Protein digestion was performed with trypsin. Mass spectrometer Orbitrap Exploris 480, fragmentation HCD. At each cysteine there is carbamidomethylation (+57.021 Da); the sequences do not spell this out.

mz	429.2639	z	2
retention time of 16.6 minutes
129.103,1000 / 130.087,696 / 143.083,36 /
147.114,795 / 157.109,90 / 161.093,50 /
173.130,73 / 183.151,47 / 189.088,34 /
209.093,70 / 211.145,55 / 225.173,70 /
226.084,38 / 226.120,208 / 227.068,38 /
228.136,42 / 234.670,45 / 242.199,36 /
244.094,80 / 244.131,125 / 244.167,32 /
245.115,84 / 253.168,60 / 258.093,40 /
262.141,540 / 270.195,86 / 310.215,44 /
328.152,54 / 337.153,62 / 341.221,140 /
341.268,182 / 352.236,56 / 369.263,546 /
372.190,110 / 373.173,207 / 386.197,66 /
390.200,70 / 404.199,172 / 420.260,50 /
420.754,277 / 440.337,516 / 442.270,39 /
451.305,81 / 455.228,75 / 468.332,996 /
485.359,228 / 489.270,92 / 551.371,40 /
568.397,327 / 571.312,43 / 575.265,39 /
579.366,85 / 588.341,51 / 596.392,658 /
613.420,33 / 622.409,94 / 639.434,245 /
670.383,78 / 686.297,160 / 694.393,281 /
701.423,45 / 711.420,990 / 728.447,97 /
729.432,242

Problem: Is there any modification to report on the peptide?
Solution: Nope.

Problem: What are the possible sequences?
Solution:
  RLVVQDK (99%)

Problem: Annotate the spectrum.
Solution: {"y1": 147.114, "y2": 262.141, "y3": 390.200, "y4": 489.270, "y5": 588.341, "y6": 701.423, "b2": 270.195, "b3": 369.263, "b4": 468.332, "b4^2+": 234.670, "b5": 596.392, "b6": 711.420, "y1-18": 129.103, "y1-17": 130.087, "y2-18": 244.131, "y2-17": 245.115, "y3-18": 372.190, "y3-17": 373.173, "y5-17": 571.312, "b2-17": 253.168, "b3-17": 352.236, "b4-17": 451.305, "b5-17": 579.366, "b6-17": 694.393, "a2": 242.199, "a3": 341.268, "a4": 440.337, "a5": 568.397, "parent-18^2+": 420.260, "parent-17^2+": 420.754, "int(VQ)": 228.136, "int(QD)": 244.094}